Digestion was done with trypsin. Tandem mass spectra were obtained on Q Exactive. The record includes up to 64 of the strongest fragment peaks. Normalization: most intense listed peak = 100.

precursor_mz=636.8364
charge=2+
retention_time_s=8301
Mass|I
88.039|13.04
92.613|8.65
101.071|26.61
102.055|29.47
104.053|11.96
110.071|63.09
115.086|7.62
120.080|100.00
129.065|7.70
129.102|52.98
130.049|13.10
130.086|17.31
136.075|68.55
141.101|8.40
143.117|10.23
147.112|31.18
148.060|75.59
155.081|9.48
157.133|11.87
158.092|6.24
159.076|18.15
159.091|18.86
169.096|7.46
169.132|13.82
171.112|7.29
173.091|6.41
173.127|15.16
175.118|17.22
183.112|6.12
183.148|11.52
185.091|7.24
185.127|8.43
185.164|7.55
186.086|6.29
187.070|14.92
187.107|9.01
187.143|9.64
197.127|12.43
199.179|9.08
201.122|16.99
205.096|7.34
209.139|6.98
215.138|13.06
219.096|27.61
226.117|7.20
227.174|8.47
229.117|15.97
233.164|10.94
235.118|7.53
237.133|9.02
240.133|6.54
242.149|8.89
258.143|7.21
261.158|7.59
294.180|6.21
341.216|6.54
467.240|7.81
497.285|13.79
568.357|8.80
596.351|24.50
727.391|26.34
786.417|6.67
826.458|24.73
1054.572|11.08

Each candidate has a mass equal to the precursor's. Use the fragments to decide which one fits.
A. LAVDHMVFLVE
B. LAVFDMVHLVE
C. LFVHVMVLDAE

C fits best. Ion matches (b and y): 2 for A, 4 for B and 8 for C.

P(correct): 0.99
Fragment ions: 148.060 (y1) | 219.096 (y2) | 261.158 (b2) | 497.285 (b4) | 596.351 (b5) | 727.391 (b6) | 826.458 (b7) | 1054.572 (b9) | 130.049 (y1-18) | 233.164 (a2) | 568.357 (a5) | 467.240 (internal-VHVM) | 88.039 (immonium D) | 102.055 (immonium E) | 104.053 (immonium M) | 110.071 (immonium H) | 120.080 (immonium F)